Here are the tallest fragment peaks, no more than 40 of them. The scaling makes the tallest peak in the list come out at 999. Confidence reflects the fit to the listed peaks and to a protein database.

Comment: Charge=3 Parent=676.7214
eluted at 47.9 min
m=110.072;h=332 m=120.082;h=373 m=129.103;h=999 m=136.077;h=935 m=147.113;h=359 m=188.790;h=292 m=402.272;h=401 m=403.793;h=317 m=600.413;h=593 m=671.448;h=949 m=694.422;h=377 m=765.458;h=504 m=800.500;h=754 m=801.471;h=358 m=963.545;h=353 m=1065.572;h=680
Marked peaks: 147.11 (y1), 402.27 (y4), 600.41 (y6), 671.45 (y7), 800.50 (y8), 963.55 (y9), 694.42 (b7), 765.46 (b8), 1065.57 (b11), 129.10 (y1-H2O), 136.08 (Imm-Y)
What it could be:
  KPLLGNAAEGNYEAVVALAK 90%
Mods: none | Chemical formula: C91H150N24O28 | Precursor error: +18.3 ppm | Share of listed intensity explained: 80% | Backbone bonds with an ion: 8 of 19 | Protein: CO dehydrogenase/acetyl-CoA synthase delta subunit, TIM barrel (DEACI_1303, A0A8S0VXF1) | Position in protein: 176-195 | Protein's organism: Acididesulfobacillus acetoxydans | Observed mass: 2027.142 Da | Residues the ladder does not order: K1-A7, E9-N11, A17-A19

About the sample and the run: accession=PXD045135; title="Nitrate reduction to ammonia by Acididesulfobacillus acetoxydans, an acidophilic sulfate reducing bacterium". Organism(s): Acididesulfobacillus acetoxydans. The sample: strain: DSM 29876; material: cells; medium: anoxic basal medium with glycerol and yeast extract; time: mid-exponential phase; treatment: nitrate as electron acceptor (20 mM nitrate). The protein sample was treated with trypsin for digestion. How were the spectra acquired? On Orbitrap Exploris 480, using HCD.